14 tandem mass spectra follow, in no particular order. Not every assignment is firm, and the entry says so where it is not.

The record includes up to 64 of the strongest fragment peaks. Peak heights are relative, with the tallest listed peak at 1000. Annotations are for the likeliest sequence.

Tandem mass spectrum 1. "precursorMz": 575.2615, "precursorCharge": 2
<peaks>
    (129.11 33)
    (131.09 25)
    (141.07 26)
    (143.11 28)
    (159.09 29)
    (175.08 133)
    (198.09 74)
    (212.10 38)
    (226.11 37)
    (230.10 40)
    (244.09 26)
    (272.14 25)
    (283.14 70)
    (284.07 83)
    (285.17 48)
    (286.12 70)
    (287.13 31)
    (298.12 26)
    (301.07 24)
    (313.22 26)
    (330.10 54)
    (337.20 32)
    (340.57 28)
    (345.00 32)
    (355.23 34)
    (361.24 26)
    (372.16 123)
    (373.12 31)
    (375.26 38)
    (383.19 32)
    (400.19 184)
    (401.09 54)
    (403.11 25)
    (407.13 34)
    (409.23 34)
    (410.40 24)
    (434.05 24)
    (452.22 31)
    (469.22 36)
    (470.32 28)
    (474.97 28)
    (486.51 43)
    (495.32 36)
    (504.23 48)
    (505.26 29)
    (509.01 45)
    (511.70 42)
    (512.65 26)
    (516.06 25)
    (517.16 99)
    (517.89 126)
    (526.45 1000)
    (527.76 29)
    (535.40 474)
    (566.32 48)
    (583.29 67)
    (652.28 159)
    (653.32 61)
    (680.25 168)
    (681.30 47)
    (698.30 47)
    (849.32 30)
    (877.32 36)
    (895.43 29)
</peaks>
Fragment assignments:
y1 +R: 175.08
y3 +PQ: 400.19
b2 +GT: 159.09
b4 +GR: 372.16
y2-NH3: 286.12
y3-NH3: 383.19
y6-H3PO4: 680.25
b2-H2O: 141.07
b3-H2O: 198.09
b4-NH3: 355.23
b5-NH3: 452.22
b7-H3PO4: 652.28
b9-H3PO4: 877.32
a2: 131.09
precursor-H3PO4^2+: 526.45
b4 isotope: 373.12
y3 isotope: 401.09
b7-H3PO4 isotope: 653.32
What it could be:
#1 GTGRPNS[+79.9663]PQR | secure
Species: Mus musculus

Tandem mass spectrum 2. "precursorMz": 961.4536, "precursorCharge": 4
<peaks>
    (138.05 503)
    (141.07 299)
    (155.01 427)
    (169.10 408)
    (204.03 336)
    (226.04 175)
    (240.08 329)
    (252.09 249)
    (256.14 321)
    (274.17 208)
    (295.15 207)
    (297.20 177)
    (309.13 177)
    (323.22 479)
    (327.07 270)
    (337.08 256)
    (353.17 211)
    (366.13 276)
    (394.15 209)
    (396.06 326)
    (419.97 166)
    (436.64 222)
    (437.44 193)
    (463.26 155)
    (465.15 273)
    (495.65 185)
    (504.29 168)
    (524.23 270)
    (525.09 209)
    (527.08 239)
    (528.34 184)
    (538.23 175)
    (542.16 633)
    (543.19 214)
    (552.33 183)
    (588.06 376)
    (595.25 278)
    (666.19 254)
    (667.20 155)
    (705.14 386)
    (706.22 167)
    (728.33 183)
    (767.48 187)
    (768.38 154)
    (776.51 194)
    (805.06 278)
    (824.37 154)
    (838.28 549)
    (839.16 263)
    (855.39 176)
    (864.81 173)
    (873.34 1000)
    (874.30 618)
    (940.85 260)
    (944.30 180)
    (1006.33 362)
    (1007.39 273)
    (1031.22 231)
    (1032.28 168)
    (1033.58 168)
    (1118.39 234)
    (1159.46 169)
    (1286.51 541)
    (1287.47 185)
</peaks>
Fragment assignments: none
What it could be: not identified

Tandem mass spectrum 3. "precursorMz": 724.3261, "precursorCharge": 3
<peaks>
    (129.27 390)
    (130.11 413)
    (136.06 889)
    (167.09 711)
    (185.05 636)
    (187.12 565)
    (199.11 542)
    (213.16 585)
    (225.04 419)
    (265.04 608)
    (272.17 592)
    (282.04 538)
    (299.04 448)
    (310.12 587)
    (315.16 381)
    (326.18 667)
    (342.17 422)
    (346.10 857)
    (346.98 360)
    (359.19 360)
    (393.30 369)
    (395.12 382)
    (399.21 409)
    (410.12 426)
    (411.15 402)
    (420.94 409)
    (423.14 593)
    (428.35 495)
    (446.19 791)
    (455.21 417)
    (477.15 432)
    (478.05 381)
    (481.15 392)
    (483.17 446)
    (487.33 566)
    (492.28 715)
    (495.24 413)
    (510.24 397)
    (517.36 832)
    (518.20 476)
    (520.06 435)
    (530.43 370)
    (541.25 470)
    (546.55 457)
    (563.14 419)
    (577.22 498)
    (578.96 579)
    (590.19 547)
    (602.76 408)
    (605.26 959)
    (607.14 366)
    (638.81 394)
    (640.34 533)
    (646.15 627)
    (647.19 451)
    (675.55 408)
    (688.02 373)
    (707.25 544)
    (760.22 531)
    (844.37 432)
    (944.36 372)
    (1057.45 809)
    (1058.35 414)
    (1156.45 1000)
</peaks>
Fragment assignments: none
What it could be: not identified

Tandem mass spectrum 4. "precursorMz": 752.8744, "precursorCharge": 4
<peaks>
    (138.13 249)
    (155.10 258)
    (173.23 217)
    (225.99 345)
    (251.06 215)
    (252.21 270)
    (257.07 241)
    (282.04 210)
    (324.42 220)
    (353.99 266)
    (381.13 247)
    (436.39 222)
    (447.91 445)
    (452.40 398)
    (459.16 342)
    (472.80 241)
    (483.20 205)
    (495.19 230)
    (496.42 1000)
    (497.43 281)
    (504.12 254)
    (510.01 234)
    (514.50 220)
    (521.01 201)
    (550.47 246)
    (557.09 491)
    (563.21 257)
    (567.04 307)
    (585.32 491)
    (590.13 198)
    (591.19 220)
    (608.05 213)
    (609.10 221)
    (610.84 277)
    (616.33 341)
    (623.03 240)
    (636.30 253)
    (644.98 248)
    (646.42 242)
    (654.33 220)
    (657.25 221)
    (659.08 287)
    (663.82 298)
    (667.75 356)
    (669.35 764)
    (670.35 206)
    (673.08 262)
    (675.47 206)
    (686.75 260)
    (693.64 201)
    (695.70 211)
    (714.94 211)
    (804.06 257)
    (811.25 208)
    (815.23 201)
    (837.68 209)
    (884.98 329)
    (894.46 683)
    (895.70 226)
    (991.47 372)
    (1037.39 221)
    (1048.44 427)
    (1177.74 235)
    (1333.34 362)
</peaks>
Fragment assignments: none
What it could be: not identified

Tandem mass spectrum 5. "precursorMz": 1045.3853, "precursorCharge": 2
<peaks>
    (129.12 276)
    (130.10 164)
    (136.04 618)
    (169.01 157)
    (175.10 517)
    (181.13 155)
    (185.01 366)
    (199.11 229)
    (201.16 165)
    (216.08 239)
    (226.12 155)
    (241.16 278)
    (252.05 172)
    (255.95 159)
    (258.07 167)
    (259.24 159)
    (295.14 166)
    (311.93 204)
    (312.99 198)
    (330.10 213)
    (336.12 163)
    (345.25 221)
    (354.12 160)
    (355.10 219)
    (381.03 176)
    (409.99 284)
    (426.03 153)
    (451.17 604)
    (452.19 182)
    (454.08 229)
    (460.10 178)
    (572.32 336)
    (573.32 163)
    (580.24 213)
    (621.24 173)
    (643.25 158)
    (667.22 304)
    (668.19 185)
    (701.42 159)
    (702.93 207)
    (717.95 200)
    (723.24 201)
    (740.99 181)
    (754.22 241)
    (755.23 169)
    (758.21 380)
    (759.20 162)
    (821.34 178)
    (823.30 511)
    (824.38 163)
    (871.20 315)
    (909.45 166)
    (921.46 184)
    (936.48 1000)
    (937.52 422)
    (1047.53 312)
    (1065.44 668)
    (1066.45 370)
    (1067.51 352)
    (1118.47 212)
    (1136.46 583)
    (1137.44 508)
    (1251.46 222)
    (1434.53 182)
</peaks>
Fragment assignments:
y1 +R: 175.10
y3 +YI: 451.17
y4 +E: 580.24
y5 +S: 667.22
y6 +S: 754.22
y7 +S[+79.9663]: 921.46
b4: 460.10
b6 +NS[+79.9663]: 740.99
y7-H3PO4: 823.30
y8-H3PO4: 936.48
y9-H3PO4: 1065.44
y10-H3PO4: 1136.46
y11-H3PO4: 1251.46
b2-H2O: 185.01
b6-H3PO4: 643.25
b6-H2O: 723.24
b7-H3PO4: 758.21
imm Y: 136.04
y3 isotope: 452.19
b7-H3PO4 isotope: 759.20
y7-H3PO4 isotope: 824.38
y8-H3PO4 isotope: 937.52
y9-H3PO4 isotope: 1066.45
y10-H3PO4 isotope: 1137.44
What it could be:
#1 DSQENS[+79.9663]DAELS[+79.9663]SSEYIR | uncertain
#2 DS[+79.9663]QENSDAELS[+79.9663]SSEYIR | outside chance
#3 DSQENS[+79.9663]DAELSS[+79.9663]SEYIR | outside chance
#4 DS[+79.9663]QENSDAELSS[+79.9663]SEYIR | outside chance
Positional isomers that this scan does not fully resolve.
Species: Mus musculus

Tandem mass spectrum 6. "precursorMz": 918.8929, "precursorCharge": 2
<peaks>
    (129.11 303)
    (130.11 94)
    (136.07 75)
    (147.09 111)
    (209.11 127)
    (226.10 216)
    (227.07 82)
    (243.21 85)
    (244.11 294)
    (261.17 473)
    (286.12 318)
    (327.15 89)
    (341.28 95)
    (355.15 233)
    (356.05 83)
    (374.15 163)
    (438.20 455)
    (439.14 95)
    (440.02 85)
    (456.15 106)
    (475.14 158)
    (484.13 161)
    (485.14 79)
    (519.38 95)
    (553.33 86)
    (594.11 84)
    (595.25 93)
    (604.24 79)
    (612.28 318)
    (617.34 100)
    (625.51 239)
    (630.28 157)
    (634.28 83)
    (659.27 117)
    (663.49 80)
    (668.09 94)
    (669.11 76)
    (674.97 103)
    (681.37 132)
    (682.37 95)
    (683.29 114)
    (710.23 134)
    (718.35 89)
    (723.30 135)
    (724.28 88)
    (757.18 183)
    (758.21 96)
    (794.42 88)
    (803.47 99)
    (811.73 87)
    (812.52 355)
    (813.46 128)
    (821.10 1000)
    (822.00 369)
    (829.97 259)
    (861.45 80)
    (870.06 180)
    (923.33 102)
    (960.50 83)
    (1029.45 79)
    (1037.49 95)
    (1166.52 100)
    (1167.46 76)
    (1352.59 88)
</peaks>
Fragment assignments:
y1 +K: 147.09
y2 +N: 261.17
y3 +L: 374.15
y4 +T: 475.14
y5 +E: 604.24
y6 +N: 718.35
y8 +LE: 960.50
b2 +RE: 286.12
b5 +S[+79.9663]EK: 710.23
b9^2+: 617.34
y2-NH3: 244.11
y9-H3PO4: 1029.45
b3-H3PO4: 355.15
b4-H3PO4: 484.13
b5-H3PO4: 612.28
b11-H3PO4^2+: 683.29
a1: 129.11
precursor-H3PO4^2+: 870.06
What it could be:
#1 RES[+79.9663]EKS[+79.9663]LENETLNK | secure
Species: Mus musculus

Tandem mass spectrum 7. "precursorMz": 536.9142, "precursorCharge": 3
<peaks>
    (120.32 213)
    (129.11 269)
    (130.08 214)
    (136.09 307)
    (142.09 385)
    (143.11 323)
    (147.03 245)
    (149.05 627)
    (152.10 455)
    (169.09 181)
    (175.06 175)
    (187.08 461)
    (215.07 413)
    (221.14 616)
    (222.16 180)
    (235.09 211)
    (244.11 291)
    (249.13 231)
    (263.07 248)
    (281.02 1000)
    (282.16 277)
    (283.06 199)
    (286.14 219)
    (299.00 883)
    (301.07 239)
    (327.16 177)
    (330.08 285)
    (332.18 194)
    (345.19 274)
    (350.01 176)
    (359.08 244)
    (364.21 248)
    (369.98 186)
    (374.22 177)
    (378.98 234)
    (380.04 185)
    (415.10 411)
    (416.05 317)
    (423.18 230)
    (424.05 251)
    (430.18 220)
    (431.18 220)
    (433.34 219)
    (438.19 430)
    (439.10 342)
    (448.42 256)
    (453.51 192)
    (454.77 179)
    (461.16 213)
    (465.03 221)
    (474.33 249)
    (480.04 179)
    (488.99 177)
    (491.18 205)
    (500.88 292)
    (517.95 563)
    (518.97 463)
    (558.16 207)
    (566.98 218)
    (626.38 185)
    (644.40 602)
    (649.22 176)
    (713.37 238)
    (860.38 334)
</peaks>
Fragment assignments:
y1 +K: 147.03
y3 +GK: 332.18
y4 +T: 433.34
y6 +PN: 644.40
y8^2+ +FS[+79.9663]: 480.04
y10^2+ +SS: 566.98
b2 +LT: 215.07
y6-H2O: 626.38
y7-H3PO4: 713.37
y10-H3PO4^2+: 517.95
a2: 187.08
b8-H2O^2+ or y9-H3PO4^2+: 474.33
What it could be:
#1 LTFDSSFS[+79.9663]PNTGKK | probable
Species: Mus musculus

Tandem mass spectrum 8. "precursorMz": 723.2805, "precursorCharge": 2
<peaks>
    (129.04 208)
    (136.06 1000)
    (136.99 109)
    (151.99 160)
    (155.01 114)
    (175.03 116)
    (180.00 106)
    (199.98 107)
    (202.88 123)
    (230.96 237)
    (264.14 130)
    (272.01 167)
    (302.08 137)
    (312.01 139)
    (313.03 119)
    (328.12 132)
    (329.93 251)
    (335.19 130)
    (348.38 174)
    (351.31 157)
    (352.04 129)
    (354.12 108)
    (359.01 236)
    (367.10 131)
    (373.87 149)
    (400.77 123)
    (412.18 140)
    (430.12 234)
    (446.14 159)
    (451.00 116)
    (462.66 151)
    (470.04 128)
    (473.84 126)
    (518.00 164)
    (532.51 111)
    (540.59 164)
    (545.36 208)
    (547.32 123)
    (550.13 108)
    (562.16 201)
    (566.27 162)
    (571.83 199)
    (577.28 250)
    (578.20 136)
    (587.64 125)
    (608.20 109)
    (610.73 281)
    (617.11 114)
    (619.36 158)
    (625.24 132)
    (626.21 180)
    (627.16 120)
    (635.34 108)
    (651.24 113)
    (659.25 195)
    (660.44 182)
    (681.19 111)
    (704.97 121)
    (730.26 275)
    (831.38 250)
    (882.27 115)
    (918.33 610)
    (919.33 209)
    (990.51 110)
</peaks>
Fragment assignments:
y1 +R: 175.03
y12^2+: 608.20
b2 +DD: 230.96
b3 +A: 302.08
b5 +GA: 430.12
y2-H2O: 272.01
y4-H3PO4: 446.14
y6-H3PO4: 659.25
y7-H3PO4: 730.26
y8-H3PO4: 831.38
y9-H3PO4: 918.33
b5-H2O: 412.18
a2: 202.88
b4 or y3-H3PO4: 359.01
y9-H3PO4 isotope: 919.33
What it could be:
#1 DDAGASTANVSS[+79.9663]DR | uncertain
#2 DDAGASTANVS[+79.9663]SDR | uncertain
Positional isomers that this scan does not fully resolve.
Species: Mus musculus

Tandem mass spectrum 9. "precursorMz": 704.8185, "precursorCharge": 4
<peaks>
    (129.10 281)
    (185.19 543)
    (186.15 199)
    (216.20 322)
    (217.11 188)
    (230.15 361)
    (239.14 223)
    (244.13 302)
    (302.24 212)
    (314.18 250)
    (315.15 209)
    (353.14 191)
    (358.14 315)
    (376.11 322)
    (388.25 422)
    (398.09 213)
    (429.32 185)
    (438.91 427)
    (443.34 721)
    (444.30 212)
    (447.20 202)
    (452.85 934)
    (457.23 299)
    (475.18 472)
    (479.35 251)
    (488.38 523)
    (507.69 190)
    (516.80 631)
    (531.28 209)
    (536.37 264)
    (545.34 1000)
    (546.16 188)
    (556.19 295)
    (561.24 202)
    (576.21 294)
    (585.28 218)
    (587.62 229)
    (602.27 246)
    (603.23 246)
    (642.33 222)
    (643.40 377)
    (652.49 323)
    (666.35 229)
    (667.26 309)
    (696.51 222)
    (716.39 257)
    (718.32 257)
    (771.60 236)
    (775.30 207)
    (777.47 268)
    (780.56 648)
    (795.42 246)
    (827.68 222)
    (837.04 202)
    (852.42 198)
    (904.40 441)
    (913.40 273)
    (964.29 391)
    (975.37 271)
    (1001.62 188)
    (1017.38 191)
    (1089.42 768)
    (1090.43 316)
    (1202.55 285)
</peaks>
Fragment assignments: none
What it could be: unknown

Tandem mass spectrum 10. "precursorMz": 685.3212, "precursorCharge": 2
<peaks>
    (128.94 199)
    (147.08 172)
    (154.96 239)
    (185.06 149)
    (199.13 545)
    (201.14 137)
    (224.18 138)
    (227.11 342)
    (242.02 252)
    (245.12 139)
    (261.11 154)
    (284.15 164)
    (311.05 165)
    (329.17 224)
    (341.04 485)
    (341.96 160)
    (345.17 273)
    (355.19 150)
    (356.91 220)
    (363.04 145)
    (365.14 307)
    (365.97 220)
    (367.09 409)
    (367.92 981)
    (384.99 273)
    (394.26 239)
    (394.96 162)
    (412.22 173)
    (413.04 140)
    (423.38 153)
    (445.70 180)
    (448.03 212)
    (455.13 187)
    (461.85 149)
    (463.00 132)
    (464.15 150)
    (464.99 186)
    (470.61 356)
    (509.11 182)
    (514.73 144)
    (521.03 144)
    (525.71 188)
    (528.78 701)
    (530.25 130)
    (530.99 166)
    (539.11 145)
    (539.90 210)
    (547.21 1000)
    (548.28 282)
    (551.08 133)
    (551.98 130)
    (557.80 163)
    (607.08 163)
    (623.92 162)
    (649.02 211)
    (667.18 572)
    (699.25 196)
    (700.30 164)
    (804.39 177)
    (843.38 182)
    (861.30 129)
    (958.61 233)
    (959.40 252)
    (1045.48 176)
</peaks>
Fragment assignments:
y3 +STR: 363.04
y5 +PS: 547.21
y6^2+ +T[+79.9663]: 365.14
y9 +GSS: 959.40
y10^2+ +P: 528.78
b2 +II: 227.11
y3-H2O: 345.17
y5-NH3: 530.25
y8-H3PO4: 804.39
y9-H3PO4: 861.30
y11-H3PO4: 1045.48
a2: 199.13
y5 isotope: 548.28
What it could be:
#1 IISPGSST[+79.9663]PSSTR | uncertain
#2 IISPGSS[+79.9663]TPSSTR | outside chance
#3 IISPGS[+79.9663]STPSSTR | outside chance
Positional isomers that this scan does not fully resolve.
Species: Mus musculus

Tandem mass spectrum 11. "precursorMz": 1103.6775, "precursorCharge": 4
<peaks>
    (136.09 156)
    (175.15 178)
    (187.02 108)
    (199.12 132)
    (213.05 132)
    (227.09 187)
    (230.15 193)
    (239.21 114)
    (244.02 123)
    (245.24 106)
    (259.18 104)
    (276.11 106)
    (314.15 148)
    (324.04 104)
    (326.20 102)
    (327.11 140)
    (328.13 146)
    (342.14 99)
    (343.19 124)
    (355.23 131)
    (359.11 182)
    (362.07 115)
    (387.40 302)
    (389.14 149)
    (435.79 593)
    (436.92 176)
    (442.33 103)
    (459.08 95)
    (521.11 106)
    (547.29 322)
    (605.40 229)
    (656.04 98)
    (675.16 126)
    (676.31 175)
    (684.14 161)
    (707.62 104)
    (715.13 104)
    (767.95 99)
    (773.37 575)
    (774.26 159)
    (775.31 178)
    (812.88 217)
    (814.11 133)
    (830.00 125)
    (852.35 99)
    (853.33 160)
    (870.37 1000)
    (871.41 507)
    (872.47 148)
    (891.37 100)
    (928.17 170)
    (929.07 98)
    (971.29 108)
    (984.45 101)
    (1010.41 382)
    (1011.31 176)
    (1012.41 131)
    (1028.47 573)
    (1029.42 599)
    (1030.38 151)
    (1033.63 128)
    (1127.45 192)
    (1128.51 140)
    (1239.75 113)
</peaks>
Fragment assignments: none
What it could be: unassigned

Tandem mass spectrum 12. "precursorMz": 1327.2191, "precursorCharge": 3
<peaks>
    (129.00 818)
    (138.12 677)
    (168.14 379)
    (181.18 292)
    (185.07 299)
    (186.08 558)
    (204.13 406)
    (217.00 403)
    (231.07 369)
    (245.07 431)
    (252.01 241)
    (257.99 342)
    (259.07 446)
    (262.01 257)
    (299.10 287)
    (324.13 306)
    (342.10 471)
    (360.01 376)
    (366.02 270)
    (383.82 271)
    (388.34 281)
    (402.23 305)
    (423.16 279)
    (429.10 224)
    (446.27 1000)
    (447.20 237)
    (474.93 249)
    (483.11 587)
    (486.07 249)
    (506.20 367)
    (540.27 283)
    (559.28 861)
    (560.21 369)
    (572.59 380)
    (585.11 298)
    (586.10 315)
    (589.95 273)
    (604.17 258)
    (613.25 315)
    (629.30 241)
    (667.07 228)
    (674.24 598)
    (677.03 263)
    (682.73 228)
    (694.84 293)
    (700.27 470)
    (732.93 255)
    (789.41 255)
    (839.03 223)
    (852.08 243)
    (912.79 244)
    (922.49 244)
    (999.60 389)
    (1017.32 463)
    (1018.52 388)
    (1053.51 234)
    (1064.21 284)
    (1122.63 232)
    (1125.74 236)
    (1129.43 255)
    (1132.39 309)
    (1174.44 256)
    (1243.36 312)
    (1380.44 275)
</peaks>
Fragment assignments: none
What it could be: no reliable match

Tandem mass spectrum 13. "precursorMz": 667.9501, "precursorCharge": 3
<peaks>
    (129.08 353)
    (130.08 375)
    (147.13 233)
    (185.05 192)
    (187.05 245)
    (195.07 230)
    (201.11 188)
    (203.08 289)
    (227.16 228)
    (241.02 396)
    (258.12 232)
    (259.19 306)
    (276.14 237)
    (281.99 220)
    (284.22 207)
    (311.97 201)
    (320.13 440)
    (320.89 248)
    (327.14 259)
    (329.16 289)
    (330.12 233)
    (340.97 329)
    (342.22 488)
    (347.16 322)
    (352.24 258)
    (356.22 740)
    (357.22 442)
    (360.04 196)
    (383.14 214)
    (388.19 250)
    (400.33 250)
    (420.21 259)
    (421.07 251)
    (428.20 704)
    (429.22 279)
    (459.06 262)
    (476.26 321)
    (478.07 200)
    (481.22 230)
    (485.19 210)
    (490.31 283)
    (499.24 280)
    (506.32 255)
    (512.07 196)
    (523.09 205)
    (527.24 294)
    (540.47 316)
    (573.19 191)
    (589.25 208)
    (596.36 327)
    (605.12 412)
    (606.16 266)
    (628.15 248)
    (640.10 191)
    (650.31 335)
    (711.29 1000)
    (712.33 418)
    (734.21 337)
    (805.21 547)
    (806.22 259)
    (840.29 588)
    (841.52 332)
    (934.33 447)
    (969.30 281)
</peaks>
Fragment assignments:
y1 +K: 147.13
y2 +E: 276.14
y3 +A: 347.16
y4 +E: 476.26
y5 +E: 605.12
y6 +E: 734.21
y7 +A: 805.21
y8 +E: 934.33
b4: 428.20
b5 +V: 527.24
y2-H2O: 258.12
b7-H3PO4: 711.29
b7-H3PO4^2+: 356.22
b9-H3PO4^2+: 485.19
a5: 499.24
a1 or y1-H2O: 129.08
a3 or y3-H2O: 329.16
b6-H3PO4 or y10^2+: 596.36
b4 isotope: 429.22
b7-H3PO4 isotope: 712.33
y7 isotope: 806.22
What it could be:
#1 RSLAVS[+79.9663]DEEEAEEEAEK selected as M+1 | secure
Species: Mus musculus

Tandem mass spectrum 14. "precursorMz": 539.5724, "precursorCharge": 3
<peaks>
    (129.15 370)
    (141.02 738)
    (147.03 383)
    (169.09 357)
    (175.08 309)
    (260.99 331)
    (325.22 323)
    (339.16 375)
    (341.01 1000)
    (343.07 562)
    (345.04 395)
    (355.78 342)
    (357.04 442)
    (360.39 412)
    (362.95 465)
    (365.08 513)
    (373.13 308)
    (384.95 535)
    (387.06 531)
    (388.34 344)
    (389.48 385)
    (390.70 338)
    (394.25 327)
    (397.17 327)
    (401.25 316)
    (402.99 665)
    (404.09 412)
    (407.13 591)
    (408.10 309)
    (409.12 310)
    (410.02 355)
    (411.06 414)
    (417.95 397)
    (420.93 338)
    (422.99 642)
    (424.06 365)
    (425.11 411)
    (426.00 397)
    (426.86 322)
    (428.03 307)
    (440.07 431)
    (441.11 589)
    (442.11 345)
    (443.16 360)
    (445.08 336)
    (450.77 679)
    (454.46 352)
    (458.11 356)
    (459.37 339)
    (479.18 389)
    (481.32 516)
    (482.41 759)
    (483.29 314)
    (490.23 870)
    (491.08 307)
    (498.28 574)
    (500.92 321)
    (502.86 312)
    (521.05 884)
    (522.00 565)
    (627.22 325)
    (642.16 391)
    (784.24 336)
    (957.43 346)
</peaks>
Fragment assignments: none
What it could be: none found

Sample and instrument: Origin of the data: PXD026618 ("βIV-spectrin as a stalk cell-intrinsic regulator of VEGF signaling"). Species of origin: Mus musculus. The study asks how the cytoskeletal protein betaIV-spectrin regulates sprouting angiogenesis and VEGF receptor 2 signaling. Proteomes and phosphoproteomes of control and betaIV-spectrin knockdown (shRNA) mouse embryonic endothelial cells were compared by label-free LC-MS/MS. Instrument used: Orbitrap Fusion Lumos. Fragment tolerance: 0.5 m/z.